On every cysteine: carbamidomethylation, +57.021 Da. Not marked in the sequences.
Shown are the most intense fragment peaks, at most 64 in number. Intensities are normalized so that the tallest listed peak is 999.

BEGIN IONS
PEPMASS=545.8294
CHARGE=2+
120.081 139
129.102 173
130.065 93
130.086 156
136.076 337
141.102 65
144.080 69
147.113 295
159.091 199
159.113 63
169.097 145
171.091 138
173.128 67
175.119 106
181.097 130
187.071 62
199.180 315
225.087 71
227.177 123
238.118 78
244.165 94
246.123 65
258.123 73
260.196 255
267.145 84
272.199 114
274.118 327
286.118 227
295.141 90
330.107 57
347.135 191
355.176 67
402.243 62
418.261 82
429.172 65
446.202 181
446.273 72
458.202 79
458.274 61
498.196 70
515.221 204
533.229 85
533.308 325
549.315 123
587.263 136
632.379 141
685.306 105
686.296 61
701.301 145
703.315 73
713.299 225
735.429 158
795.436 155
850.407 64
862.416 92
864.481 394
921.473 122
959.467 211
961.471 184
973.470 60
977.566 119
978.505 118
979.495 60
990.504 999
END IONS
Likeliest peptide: ILEAFVTGLK
Confidence in the match: 99%
Could also be: -
Formula: C52H87N11O14
Calculated mass: 1089.6434 Da
Mass error: +0.8 ppm
Cleavages seen: 5 of 9
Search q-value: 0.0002
Protein's organism: Mus musculus
Measured neutral mass: 1089.644 Da
Residues whose order the peaks leave open: E3-V6, T7-G8
Explained peaks: 864.481 y8, 199.180 a2, 147.113 y1, 260.196 y2, 129.102 y1-H2O, 130.086 y1-NH3, 120.081 imm F, 227.177 b2, 977.566 y9, 418.261 y4

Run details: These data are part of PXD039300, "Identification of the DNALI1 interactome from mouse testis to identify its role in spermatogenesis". Sample organism: Mus musculus. The sample: material: testis; genotype: Dnali1 knockout; treatment: anti-DNALI1 immunoprecipitation; extract: anti-DNALI1 immunoprecipitate; method: Orbitrap Fusion HCD DDA. Proteolysis was carried out with trypsin. Peaks come from MaxQuant's processed lists, in which most multiply charged fragments are given as 1+.